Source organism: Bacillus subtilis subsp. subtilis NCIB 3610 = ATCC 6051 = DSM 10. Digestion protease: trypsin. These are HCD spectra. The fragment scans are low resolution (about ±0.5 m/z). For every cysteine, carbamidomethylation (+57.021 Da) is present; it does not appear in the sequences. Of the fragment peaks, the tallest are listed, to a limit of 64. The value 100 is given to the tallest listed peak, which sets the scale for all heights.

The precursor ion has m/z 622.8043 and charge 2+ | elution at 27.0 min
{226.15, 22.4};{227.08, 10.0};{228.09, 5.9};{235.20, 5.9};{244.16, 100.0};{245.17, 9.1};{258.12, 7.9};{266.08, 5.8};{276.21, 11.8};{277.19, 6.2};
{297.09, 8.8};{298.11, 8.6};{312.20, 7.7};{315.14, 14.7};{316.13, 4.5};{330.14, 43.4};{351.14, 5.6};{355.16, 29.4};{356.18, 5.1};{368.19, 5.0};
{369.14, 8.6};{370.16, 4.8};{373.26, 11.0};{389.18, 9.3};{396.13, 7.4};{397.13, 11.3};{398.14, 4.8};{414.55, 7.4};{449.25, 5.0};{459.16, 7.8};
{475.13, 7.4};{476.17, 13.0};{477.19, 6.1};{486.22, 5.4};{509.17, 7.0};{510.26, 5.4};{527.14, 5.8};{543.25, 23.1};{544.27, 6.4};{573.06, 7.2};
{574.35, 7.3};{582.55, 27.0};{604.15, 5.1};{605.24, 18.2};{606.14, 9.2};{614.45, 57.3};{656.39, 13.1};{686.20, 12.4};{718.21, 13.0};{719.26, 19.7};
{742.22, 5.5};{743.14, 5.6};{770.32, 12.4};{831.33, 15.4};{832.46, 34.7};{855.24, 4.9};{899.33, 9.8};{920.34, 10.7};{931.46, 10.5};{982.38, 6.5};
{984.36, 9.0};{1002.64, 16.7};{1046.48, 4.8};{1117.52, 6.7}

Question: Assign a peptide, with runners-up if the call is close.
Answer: QDAVLNEYHR
Reliability: confident, 99%

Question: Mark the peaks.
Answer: 312.20: y2; 475.13: y3; 604.15: y4; 718.21: y5; 831.33: y6; 244.16: b2; 315.14: b3; 527.14: b5; 770.32: b7; 984.36: y8-NH3; 226.15: b2-H2O; 297.09: b3-H2O; 396.13: b4-H2O; 397.13: b4-NH3; 509.17: b5-H2O

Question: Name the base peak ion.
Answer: m/z 244.16 represents b2, namely the first 2 residues (QD), charge 1+.

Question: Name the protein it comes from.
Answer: Putative septation protein SpoVG (spoVG, P28015), residues 73 to 82.

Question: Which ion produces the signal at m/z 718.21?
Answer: The ion observed at m/z 718.21 is y5. It represents the last 5 residues (NEYHR), charge 1+.

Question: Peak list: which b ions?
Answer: b2, b3, b5 and b7.